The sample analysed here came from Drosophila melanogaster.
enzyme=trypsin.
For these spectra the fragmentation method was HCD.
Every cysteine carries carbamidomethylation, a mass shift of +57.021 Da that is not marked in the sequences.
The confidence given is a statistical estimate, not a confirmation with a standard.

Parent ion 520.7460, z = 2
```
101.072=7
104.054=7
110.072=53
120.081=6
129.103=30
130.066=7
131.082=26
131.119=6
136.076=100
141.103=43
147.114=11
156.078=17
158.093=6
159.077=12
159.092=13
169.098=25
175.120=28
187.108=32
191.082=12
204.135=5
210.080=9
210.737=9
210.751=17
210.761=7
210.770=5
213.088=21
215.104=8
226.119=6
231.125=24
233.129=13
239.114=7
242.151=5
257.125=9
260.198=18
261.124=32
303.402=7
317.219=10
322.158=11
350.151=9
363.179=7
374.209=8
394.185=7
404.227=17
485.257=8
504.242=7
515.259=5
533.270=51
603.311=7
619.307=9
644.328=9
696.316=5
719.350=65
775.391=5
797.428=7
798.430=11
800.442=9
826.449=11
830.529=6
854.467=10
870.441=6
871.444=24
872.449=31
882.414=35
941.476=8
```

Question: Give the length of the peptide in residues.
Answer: 8 amino acid residues.

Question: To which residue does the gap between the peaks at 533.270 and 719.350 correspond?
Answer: Subtraction gives 186.080, which matches the residue mass of tryptophan (W) (186.079).

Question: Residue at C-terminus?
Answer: Arginine (R)

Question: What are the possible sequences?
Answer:
1. SAYWEQTR, 99%

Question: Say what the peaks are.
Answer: y1 at 175.120, y3 at 404.227, y4 at 533.270, y5 at 719.350, y6 at 882.414, b2 at 159.077, y1-NH3 at 158.093, y4-H2O at 515.259, a2 at 131.082, imm. Q at 101.072, imm. Y at 136.076, imm. W at 159.092

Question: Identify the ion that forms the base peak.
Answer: Identity of m/z 136.076: imm. Y - the immonium ion of tyrosine.